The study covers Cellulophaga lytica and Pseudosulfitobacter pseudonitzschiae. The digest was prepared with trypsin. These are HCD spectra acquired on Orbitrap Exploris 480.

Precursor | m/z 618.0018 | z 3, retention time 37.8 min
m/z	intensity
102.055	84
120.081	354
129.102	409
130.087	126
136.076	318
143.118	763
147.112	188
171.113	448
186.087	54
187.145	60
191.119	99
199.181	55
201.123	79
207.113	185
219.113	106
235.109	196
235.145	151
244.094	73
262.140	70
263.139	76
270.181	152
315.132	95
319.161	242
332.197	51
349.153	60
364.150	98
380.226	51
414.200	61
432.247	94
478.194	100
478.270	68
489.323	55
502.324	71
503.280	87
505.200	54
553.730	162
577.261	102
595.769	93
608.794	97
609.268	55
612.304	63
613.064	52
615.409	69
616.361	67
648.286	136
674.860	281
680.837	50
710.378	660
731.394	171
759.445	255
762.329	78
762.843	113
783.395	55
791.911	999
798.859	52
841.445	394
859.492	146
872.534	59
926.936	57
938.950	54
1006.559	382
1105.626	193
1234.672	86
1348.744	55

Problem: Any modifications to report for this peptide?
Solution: No reportable modification.

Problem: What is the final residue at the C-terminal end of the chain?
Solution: Lysine, K.

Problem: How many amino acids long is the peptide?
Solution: 17 amino acid residues.

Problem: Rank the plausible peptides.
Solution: GLVYANEVFKDIAIGDK
ID confidence: confident
Alternative assignments: none found

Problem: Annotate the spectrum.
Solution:
102.055 imm(E)
120.081 imm(F)
129.102 y1-H2O
130.087 y1-NH3
136.076 imm(Y)
143.118 a2
147.112 y1
171.113 b2
186.087 internal AN
207.113 internal YA-CO
235.109 internal YA
235.145 internal VY-CO
244.094 internal NE
262.140 y2
263.139 internal VY
270.181 b3
315.132 internal ANE
319.161 y3
349.153 internal YAN
414.200 internal ANEV
432.247 y4
478.194 internal YANE
503.280 y5
616.361 y6
674.860 y12++
710.378 y13++
731.394 y7
783.395 y14-NH3++
791.911 y14++
841.445 y15++
859.492 y8
1006.559 y9
1105.626 y10
1234.672 y11